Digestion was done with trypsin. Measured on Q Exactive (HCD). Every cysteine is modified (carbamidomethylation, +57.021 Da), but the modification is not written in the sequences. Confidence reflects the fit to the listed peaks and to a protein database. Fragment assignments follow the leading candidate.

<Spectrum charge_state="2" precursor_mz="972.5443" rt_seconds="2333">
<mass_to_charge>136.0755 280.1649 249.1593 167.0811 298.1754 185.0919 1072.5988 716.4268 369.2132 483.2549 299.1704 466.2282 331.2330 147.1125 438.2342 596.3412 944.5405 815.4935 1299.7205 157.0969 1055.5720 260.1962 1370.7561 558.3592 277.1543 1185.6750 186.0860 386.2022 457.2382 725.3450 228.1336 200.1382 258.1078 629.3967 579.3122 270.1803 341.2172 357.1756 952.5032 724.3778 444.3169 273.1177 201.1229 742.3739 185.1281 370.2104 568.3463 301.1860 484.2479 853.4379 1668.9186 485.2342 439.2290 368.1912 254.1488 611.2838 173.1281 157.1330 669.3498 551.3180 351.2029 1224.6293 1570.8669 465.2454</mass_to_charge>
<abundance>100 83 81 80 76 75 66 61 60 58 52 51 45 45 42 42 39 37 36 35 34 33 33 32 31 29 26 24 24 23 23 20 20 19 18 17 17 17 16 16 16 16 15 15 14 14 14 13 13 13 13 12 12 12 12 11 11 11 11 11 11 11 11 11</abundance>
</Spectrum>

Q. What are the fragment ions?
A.
147.1125 y1
260.1962 y2
331.2330 y3
444.3169 y4
558.3592 y5
629.3967 y6
716.4268 y7
815.4935 y8
944.5405 y9
1072.5988 y10
1185.6750 y11
1299.7205 y12
1370.7561 y13
1570.8669 y15
277.1543 b2
1055.5720 y10-NH3
742.3739 b7-NH3
249.1593 a2
273.1177 SAN internal
280.1649 PSL-H2O internal
298.1754 PSL internal
299.1704 LAN internal
357.1756 QEV internal
369.2132 PSLA internal
370.2104 ANIA internal
386.2022 SLAN internal
483.2549 PSLAN internal
485.2342 NIQE internal
596.3412 PSLANI internal
136.0755 immonium Y

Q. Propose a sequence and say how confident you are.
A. LYPSLANIQEVSANIAIK [99%]

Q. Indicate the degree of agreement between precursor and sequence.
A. Calculation gives m/z 972.5437, hence an error of +0.7 ppm.